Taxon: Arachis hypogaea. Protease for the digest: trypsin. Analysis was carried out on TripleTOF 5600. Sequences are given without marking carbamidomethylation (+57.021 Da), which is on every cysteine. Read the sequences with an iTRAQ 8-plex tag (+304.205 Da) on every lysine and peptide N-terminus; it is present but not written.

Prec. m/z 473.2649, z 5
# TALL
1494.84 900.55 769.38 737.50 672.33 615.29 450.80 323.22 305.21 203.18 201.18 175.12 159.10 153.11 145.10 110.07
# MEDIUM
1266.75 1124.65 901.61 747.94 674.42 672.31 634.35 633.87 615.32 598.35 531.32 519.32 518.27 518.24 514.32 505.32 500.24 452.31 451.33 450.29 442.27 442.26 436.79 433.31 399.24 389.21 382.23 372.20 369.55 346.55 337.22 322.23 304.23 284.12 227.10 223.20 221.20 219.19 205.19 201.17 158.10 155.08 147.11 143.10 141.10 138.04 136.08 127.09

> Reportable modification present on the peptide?
None.

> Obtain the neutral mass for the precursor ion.
Result 2361.288 Da; calc: (m/z − 1.00728) × 5.

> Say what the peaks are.
* 175.12 = y1+
* 389.21 = y3+
* 518.27 = y4+
* 615.32 = y5+
* 672.33 = y6+
* 769.38 = y7+
* 737.50 = b1+
* 900.55 = b2+
* 450.80 = b2++
* 519.32 = b3++
* 346.55 = b3+++
* 1124.65 = b4+
* 598.35 = b5++
* 399.24 = b5+++
* 1266.75 = b6+
* 633.87 = b6++
* 1494.84 = b8+
* 747.94 = b8++
* 500.24 = y4-H2O+
* 442.27 = b2-NH3++
* 127.09 = int. PG-CO
* 155.08 = int. PG
* 227.10 = int. PE
* 284.12 = int. GPE
* 110.07 = imm. H
* 136.08 = imm. Y
* 305.21 = cleaved tag

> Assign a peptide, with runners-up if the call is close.
KYHSAAIDVPGPEVDR (prob. 0.99)